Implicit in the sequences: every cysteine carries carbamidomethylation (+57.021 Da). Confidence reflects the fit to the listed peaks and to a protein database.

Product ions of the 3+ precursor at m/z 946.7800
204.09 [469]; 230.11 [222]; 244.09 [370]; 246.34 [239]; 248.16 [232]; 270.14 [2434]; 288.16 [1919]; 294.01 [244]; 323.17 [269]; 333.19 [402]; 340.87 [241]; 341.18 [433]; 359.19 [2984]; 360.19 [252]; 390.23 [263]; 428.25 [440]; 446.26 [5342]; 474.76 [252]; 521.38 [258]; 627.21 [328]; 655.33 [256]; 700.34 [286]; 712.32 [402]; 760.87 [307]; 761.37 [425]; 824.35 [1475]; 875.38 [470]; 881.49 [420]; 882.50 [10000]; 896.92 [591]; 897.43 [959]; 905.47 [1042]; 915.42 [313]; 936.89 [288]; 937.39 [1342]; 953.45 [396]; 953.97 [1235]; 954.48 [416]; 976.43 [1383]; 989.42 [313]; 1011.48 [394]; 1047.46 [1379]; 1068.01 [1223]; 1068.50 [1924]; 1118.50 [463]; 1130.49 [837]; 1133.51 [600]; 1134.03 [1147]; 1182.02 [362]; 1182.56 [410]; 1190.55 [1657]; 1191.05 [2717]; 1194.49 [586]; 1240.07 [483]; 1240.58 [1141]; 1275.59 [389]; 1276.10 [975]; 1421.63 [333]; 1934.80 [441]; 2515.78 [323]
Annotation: 446.26 = y4, 359.19 = b4, 1191.05 = y21++, 270.14 = b3-H2O, 1068.50 = y19++, 288.16 = b3, 953.97 = y17++, 1134.03 = y20++, 1240.58 = y22++, 1276.10 = y23++, 897.43 = y16++, 428.25 = y4-H2O, 341.18 = b4-H2O, 761.37 = y13++ iso1, 1011.48 = y18++, 1182.02 = y21-H2O++, 760.87 = y13++, 248.16 = y2
Best match: STVAVNMNDLGSQ[+0.9840]PHEDREPVDPTTK
Confidence in the match: 85%
Molecular formula: C117H188N34O46S
Calculated mass: 2837.3138 Da
Precursor mass error: +1.6 ppm
Matched intensity: 44%
Bond coverage: 11 of 25
Organism: Homo sapiens
Stretches of unproven order: S1-V3, G11-Q13, P14-D22, P23-T24, T25-K26

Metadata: The sample was prepared from Homo sapiens. Conditions of this sample: material: cultured cells; medium: RPMI 1640 with 10% fetal calf serum. Protease used: trypsin. Fragmentation mode: HCD.